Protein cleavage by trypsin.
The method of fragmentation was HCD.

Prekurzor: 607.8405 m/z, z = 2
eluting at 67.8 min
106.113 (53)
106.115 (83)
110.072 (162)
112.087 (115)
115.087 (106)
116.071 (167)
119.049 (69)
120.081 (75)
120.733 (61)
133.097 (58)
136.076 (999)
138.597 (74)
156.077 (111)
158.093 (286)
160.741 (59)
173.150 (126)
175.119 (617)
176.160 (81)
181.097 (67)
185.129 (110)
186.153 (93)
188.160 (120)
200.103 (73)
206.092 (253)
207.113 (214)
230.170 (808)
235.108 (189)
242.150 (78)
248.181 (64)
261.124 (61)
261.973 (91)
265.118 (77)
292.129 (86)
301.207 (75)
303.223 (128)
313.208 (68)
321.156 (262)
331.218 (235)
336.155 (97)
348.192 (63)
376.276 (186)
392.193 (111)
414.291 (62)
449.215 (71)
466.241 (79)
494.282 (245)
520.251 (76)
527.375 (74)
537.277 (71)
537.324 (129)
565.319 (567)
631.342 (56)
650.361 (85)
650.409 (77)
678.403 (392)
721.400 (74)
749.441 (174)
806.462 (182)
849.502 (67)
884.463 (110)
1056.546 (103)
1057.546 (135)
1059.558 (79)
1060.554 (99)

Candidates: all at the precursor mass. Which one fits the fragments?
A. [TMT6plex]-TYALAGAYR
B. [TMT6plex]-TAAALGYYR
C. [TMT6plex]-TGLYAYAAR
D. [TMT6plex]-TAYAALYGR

Candidate A. The counts of b and y ions that match are 12 for A, 3 for B, 3 for C and 5 for D.

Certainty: 99%
Annotated peaks: imm R-17 (112.087); imm Y (136.076); y_1-17 (158.093); y_1 (175.119); int AL (185.129); int AGA (200.103); int YA-28 (207.113); intact tag (230.170); int YA (235.108); int LAG (242.150); int GAY (292.129); a_1 (303.223); y_2-17 (321.156); b_1 (331.218); int YAL (348.192); y_3-17 (392.193); y_4-17 (449.215); y_4 (466.241); b_2 (494.282); y_5-17 (520.251); y_5 (537.277); a_3 (537.324); b_3 (565.319); y_6 (650.361); a_4 (650.409); b_4 (678.403); y_7 (721.400); b_5 (749.441); b_6 (806.462); y_8 (884.463)